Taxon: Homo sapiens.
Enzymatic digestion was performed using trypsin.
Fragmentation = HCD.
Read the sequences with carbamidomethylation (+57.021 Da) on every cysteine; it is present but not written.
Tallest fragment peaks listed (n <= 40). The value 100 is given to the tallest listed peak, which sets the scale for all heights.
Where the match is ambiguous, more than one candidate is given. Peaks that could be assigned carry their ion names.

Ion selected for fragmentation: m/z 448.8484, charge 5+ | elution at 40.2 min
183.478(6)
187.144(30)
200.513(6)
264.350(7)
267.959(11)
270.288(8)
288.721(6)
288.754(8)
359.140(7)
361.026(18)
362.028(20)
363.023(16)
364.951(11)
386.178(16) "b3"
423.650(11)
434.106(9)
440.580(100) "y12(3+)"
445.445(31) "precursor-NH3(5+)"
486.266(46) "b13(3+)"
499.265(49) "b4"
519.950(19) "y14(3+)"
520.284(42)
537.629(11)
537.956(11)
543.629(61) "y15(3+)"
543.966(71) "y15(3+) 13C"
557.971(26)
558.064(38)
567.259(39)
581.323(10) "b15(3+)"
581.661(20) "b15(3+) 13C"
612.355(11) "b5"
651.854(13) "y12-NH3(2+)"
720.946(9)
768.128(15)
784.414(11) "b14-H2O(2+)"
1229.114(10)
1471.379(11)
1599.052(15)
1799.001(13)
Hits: {"[+43.0058]-REGLLATHPRPGQERPGVAR": 0.90}
Modified residues: carbamylation on the N-terminus; Monoisotopic mass: 2239.2046 Da; Error: +0.4 ppm; Bonds covered: 7 of 19